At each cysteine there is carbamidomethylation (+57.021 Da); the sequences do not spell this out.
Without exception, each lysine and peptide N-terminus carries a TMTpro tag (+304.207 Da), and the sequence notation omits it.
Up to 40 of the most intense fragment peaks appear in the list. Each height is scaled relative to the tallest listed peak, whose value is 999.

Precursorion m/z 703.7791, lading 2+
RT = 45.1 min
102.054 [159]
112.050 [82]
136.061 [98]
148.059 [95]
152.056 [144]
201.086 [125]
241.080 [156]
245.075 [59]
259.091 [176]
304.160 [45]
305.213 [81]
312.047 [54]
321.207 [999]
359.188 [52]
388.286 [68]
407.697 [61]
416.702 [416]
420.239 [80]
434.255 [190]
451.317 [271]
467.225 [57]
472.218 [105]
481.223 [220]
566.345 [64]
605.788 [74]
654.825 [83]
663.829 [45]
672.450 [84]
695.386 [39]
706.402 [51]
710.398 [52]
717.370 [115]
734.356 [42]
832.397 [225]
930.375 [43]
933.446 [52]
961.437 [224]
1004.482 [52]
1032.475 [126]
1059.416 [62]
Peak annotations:
imm E 102.054
y1 148.059
y2-H2O 259.091
whole tag 305.213
b1 434.255
b4-H3PO4 717.370
b5-H3PO4 832.397
b5 930.375
b6-H3PO4 961.437
b7-H3PO4 1032.475
b6 1059.416
Candidate: EVS(+79.97)DDEAEE
Assignment confidence: 99%
PTMs: phosphorylation on S3 | Chemical formula: C47[13C]7H85N10[15N]2O29P | Precursor error: -1.6 ppm | Cleavages seen: 4 of 8 | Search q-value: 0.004 | Measured neutral mass: 1405.544 Da | Specificity: one end was not made by the enzyme

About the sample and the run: Experimental condition: fraction: 1. The enzyme used for digestion was trypsin. Fragmentation | HCD.